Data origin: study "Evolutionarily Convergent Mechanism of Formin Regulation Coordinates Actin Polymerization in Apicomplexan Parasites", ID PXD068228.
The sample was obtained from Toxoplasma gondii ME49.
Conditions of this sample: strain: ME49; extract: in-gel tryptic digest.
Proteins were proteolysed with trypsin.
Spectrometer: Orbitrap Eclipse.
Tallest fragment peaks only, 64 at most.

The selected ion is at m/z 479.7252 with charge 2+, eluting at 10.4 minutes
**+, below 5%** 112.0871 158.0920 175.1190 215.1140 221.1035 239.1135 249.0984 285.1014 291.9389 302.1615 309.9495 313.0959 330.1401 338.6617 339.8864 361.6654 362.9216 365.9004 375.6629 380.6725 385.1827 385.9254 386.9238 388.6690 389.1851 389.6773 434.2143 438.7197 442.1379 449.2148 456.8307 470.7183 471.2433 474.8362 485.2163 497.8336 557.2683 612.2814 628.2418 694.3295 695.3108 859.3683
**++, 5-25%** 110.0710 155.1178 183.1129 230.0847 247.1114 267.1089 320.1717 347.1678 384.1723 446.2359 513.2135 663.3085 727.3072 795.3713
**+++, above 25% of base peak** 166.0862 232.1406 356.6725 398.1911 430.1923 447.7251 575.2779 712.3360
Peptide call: VM(+15.99)HEVDGR
Certainty: very high, 99%
Formula: C38H63N13O14S
Calculated mass: 957.4338 Da
Error: +2.1 ppm
Intensity explained: 83%
Cleavages seen: 7 of 7
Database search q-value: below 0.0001
Species: Toxoplasma gondii
Neutral mass: 957.436 Da
Order not fixed by the main ion series: none
Fragment annotation: 175.1190 [y1], 232.1406 [y2], 347.1678 [y3], 446.2359 [y4], 575.2779 [y5], 712.3360 [y6], 356.6725 [y6^2], 859.3683 [y7], 430.1923 [y7^2], 247.1114 [b2], 384.1723 [b3], 513.2135 [b4], 612.2814 [b5], 727.3072 [b6], 158.0920 [y1-NH3], 215.1140 [y2-NH3], 330.1401 [y3-NH3], 557.2683 [y5-H2O], 694.3295 [y6-H2O], 695.3108 [y6-NH3], 795.3713 [y7-CH4SO], 398.1911 [y7-CH4SO^2], 183.1129 [b2-CH4SO], 320.1717 [b3-CH4SO], 449.2148 [b4-CH4SO], 663.3085 [b6-CH4SO], 485.2163 [a4], 447.7251 [p-CH4SO^2], 470.7183 [p-H2O^2], 239.1135 [int HE-CO], 249.0984 [int HE-H2O], 267.1089 [int HE], 285.1014 [int M(+15.99)H], 110.0710 [imm H], 112.0871 [imm R-NH3]